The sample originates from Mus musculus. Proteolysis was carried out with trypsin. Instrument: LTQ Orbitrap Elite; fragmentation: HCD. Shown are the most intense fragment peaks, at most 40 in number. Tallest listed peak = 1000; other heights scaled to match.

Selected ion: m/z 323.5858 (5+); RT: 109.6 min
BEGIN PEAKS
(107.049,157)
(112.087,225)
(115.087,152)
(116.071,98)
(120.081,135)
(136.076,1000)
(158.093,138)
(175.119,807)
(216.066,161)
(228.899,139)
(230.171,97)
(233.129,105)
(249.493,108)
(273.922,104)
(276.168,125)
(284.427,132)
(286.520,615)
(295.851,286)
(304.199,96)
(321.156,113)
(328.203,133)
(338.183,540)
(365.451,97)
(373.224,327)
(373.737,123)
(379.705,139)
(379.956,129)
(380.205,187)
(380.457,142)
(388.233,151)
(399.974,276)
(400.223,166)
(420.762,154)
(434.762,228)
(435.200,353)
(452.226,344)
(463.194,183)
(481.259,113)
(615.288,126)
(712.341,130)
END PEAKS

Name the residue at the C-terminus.
Arginine (R).

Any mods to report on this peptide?
Yes, list a TMT 6/10/11-plex tag on the N-terminus.

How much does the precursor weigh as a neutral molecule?
In daltons, 1612.893, from (m/z − 1.00728) × 5.

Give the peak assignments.
112.087 (R-NH3 immonium); 120.081 (F immonium); 136.076 (Y immonium); 158.093 (y1-NH3+); 175.119 (y1+); 230.171 (whole tag); 249.493 (b4+++); 321.156 (y2-NH3+); 338.183 (y2+); 373.737 (b4++); 388.233 (b7+++); 435.200 (y3-NH3+); 452.226 (y3+); 615.288 (y4+); 712.341 (y5+)

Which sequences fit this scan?
(+229.16)-RGFRRPYNYR (99%)

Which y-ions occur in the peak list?
y1, y2, y3, y4 and y5.